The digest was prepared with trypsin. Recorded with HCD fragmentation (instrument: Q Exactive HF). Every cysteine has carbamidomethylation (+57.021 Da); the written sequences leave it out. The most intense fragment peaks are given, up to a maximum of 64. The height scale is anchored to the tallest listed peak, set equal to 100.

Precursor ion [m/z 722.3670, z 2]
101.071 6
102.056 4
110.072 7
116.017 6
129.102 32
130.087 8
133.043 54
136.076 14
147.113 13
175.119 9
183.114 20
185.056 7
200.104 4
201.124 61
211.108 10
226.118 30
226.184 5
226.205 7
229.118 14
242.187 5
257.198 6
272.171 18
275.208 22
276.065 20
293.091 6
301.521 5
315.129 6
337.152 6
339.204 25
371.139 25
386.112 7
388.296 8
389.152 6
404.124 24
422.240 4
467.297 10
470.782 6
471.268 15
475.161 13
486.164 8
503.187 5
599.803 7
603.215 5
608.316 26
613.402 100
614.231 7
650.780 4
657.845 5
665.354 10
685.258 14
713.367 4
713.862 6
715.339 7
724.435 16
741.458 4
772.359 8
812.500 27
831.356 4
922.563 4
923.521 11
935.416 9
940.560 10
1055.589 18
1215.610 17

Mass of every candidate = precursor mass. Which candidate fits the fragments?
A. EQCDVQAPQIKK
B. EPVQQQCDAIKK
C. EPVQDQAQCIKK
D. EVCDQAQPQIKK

Candidate D, EVCDQAQPQIKK.

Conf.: near certain, 99%
Fragment ions: {"101.07": "immonium Q", "102.06": "a1", "129.10": "y1-H2O", "130.09": "y1-NH3", "133.04": "immonium C(cam)", "147.11": "y1", "200.10": "int QA", "201.12": "a2", "211.11": "b2-H2O", "226.12": "int QP", "229.12": "b2", "242.19": "int IK", "257.20": "y2-H2O", "275.21": "y2", "276.07": "int CD", "315.13": "int DQA", "339.20": "int PQI", "371.14": "b3-H2O", "388.30": "y3", "389.15": "b3", "404.12": "int CDQ", "467.30": "int PQIK", "470.78": "y8²⁺", "475.16": "int CDQA", "486.16": "b4-H2O", "599.80": "y10-NH3²⁺", "608.32": "y10²⁺", "613.40": "y5", "614.23": "b5-H2O", "657.85": "y11²⁺", "685.26": "b6-H2O", "713.37": "p-H2O²⁺", "713.86": "p-NH3²⁺", "724.44": "y6-NH3", "741.46": "y6", "812.50": "y7", "923.52": "y8-NH3", "940.56": "y8", "1055.59": "y9", "1215.61": "y10"}
Further peaks fit a co-eluting peptide: AGRVDTDGYCENCGHAQPR, charge 3, m/z 721.64; its peaks: y1 175.12, y2 272.17, y4 471.27, b7 715.34, b8 772.36, b9 935.42